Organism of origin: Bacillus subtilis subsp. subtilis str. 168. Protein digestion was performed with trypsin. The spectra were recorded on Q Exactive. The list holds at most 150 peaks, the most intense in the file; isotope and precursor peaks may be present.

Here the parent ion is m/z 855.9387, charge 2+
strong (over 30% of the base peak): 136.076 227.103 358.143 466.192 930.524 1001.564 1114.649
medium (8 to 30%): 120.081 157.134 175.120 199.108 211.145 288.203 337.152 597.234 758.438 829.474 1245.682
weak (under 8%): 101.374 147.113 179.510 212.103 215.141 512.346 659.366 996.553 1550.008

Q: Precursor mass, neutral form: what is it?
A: 1709.863 Da [(m/z − 1.00728) × 2].

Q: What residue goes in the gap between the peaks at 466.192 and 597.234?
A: The interval measures 131.042 and matches methionine (M), residue mass 131.040.

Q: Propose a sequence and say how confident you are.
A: [-17.0265]-QQPEMIATAVEELLR
Match confidence: 0.99
Alternatives: none found

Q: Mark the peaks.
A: 1001.564 [y9], 227.103 [int PE], 466.192 [b4], 358.143 [int PEM], 1114.649 [y10], 930.524 [y8], 175.120 [y1], 199.108 [int PE-CO], 597.234 [b5], 829.474 [y7], 1245.682 [y11], 758.438 [y6], 288.203 [y2], 337.152 [b3], 659.366 [y5], 212.103 [a2]

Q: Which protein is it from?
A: Polyketide biosynthesis cytochrome P450 PksS (pksS, O31785), residues 269 to 283.

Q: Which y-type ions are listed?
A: y1, y2, y5, y6, y7, y8, y9, y10 and y11.

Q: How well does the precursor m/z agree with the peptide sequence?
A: The m/z calculates to 855.9402, so the error is -1.7 ppm.

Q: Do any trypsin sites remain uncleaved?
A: It has none.